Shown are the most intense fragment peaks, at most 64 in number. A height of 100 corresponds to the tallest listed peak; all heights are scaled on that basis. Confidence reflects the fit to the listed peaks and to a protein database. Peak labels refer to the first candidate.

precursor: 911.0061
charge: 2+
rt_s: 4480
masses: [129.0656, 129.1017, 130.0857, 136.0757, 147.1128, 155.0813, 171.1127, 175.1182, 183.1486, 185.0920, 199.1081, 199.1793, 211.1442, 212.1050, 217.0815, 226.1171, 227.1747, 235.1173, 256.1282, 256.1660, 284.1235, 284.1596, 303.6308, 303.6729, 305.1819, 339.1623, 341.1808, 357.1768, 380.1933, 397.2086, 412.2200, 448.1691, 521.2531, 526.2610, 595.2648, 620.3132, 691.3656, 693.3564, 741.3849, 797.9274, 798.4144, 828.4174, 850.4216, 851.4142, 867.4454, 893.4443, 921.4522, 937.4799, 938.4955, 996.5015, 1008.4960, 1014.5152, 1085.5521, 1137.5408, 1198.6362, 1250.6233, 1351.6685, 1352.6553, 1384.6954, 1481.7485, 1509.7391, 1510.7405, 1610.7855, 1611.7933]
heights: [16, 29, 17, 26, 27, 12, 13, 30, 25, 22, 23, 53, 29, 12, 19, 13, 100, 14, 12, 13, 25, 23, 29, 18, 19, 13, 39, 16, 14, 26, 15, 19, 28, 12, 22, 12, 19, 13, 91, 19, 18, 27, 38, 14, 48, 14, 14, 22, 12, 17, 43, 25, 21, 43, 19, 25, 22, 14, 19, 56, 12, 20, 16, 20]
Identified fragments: 147.1128 -> y1, 305.1819 -> y3, 521.2531 -> y5, 620.3132 -> y6, 691.3656 -> y7, 828.4174 -> y8, 1014.5152 -> y9, 1085.5521 -> y10, 1198.6362 -> y11, 1384.6954 -> y13, 1481.7485 -> y14, 741.3849 -> y14^2, 797.9274 -> y15^2, 227.1747 -> b2, 129.1017 -> y1-H2O, 130.0857 -> y1-NH3, 996.5015 -> y9-H2O, 199.1793 -> a2, 284.1235 -> int. PGE, 397.2086 -> int. LPGE
Candidate peptides:
- LLLPGELAK(+58.01)HAVSEGTK (medium)
Measured neutral mass: 1819.998 Da

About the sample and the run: The study's record names Caenorhabditis elegans and Homo sapiens. Digestion: trypsin. The fragmentation method was HCD, and the measurements were made on Q Exactive HF.